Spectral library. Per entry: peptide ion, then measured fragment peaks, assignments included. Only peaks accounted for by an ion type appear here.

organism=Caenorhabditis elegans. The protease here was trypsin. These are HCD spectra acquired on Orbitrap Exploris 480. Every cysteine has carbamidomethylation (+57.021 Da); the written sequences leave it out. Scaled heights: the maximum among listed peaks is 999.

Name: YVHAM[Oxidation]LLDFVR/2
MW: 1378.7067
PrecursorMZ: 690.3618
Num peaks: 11
120.080 231 immonium F
136.075 999 immonium Y
175.118 350 y1
235.144 135 a2
400.197 219 b3
421.257 132 y3
536.283 102 y4
559.294 292 y9(2+)
762.450 113 y6
909.485 242 y7
980.518 245 y8
Estimated confidence: confident

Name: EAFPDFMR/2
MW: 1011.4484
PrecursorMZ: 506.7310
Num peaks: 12
120.080 999 immonium F
173.092 105 a2
175.118 153 y1
183.076 94 b2-H2O
201.086 182 b2
213.087 52 int(PD)
306.158 49 y2
333.156 249 y5(2+)
453.224 171 y3
568.251 153 y4
665.304 585 y5
812.373 87 y6
Estimated confidence: confident

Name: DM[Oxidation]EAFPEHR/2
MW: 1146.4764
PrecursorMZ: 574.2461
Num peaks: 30
120.080 101 immonium F
158.090 22 y1-NH3
175.118 306 y1
199.070 180 b2-CH4SO
201.085 24 int(EA)
249.089 35 int(M[Oxidation]E-CO)
263.068 393 b2
269.639 31 y4(2+)
277.085 33 int(M[Oxidation]E)
312.177 256 y2
328.112 93 b3-CH4SO
348.119 39 int(M[Oxidation]EA)
374.098 38 b3-H2O
392.109 366 b3
434.206 26 y7-H2O(2+)
441.220 27 y3
445.137 37 b4-H2O
463.146 225 b4
484.732 26 y8-CH4SO(2+)
516.727 26 y8(2+)
521.244 54 y4-NH3
538.270 999 y4
542.244 94 p-CH4SO(2+)
546.217 27 b5-CH4SO
582.220 28 a5
610.216 23 b5
685.337 575 y5
756.373 461 y6
867.405 68 y7-H2O
885.415 477 y7
Estimated confidence: confident

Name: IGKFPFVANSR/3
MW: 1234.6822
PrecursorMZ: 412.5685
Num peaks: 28
120.080 506 immonium F
143.117 60 a2
158.092 49 y1-NH3
171.111 47 b2
175.118 214 y1
186.122 214 int(GK)
215.605 23 y4-NH3(2+)
245.126 165 y2-NH3
262.150 66 y2
272.167 43 b5(2+)
333.192 150 int(GKF)
358.181 26 y3-H2O
359.169 56 y3-NH3
376.191 257 y3
395.711 88 y7(2+)
428.262 44 b4-H2O
430.200 48 y4-NH3
446.274 139 b4
447.228 999 y4
469.247 58 y8(2+)
543.327 110 b5
546.297 474 y5
561.811 27 y10(2+)
672.380 38 b6-H2O
690.397 235 b6
693.363 138 y6
790.417 477 y7
937.488 90 y8
Estimated confidence: confident